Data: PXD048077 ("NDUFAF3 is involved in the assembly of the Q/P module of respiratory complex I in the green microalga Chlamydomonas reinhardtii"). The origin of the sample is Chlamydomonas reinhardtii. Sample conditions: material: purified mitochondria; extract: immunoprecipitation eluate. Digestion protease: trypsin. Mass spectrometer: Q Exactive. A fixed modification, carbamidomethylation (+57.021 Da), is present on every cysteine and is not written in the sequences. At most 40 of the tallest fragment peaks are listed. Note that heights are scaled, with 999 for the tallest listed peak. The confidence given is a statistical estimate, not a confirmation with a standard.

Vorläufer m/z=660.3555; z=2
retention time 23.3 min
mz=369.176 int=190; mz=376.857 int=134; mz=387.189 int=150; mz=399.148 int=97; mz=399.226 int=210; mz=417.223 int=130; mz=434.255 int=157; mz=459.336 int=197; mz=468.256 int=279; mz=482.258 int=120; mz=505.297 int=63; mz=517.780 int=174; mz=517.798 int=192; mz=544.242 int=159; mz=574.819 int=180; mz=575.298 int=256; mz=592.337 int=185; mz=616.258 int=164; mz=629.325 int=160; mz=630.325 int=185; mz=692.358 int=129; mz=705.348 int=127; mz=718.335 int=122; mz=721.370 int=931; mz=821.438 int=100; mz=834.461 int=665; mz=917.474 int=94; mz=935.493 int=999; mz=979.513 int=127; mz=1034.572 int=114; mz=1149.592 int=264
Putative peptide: VADVTLESAMKR
Confidence: 99%
PTMs: none
Elemental formula: C55H98N16O19S
Calculated monoisotopic mass: 1318.6915 Da
Precursor error: +3.8 ppm
Explained intensity: 61%
Bond coverage: 7 of 11
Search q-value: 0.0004
Protein: Uncharacterized protein (CHLRE_02g142126v5, A8JDK1)
Precursor neutral mass: 1318.696 Da
Order taken from the database: V1-A2, E7-S8, M10-R12
Ions assigned: 387.189 (int ADVT); 417.223 (y3-NH3); 434.255 (y3); 468.256 (y8++); 505.297 (y4); 517.780 (y9++); 575.298 (y10++); 721.370 (y6); 834.461 (y7); 917.474 (y8-H2O); 935.493 (y8); 1034.572 (y9); 1149.592 (y10)